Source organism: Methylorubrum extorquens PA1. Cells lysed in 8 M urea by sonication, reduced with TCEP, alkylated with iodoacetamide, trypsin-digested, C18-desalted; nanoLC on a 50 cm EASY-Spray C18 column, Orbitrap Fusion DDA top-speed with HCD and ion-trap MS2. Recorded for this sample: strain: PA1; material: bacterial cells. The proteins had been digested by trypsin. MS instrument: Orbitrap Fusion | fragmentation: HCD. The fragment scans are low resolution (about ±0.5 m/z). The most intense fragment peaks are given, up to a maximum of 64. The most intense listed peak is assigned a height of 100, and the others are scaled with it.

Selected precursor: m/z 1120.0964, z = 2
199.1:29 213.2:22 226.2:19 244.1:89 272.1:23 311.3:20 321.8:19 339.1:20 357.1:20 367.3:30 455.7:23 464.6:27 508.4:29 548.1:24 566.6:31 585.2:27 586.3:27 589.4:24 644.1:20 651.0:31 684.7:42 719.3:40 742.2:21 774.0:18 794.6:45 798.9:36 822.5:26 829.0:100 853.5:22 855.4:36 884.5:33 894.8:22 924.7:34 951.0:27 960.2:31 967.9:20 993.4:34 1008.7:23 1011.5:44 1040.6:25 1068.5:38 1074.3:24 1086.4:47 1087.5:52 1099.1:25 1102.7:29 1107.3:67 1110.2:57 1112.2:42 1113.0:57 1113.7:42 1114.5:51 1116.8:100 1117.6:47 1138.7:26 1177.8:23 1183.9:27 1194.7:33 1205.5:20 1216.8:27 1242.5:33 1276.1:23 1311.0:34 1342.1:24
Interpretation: unidentified
Precursor neutral mass: 2238.178 Da